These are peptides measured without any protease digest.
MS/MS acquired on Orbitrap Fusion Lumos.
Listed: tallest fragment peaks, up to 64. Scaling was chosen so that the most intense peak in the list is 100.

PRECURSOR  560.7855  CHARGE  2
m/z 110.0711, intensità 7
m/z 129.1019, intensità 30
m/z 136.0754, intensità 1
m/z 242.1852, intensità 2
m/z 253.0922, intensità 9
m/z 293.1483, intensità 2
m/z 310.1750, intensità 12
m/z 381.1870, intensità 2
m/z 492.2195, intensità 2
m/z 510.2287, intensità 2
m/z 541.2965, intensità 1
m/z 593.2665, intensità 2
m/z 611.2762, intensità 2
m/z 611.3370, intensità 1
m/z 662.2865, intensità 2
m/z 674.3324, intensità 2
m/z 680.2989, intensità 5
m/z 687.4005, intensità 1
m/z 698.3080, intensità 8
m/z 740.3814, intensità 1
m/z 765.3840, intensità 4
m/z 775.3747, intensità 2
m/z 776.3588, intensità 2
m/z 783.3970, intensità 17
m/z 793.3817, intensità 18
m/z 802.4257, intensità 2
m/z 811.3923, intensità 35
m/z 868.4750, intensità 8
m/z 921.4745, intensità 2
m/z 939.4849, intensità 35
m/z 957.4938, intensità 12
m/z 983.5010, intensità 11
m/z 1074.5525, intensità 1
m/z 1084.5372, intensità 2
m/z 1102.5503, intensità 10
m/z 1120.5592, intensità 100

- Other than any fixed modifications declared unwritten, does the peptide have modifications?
  No modifications to list.

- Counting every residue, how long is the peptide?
  The peptide has 9 residues.

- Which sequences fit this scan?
  1. HDKETSIKY: 0.99

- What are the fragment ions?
  310.1750: y2
611.3370: y5
740.3814: y6
868.4750: y7
983.5010: y8
253.0922: b2
381.1870: b3
510.2287: b4
611.2762: b5
698.3080: b6
811.3923: b7
939.4849: b8
293.1483: y2-NH3
492.2195: b4-H2O
593.2665: b5-H2O
680.2989: b6-H2O
793.3817: b7-H2O
921.4745: b8-H2O
783.3970: a7
1120.5592: precursor
242.1852: internal IK
110.0711: Imm-H
136.0754: Imm-Y

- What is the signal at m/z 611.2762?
  For m/z 611.2762, the assignment is b5: the first 5 residues (HDKET), charge 1+.

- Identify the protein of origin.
  Folliculin (FLCN, Q8NFG4, Homo sapiens), residues 98 to 106.

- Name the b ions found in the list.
  b2, b3, b4, b5, b6, b7 and b8.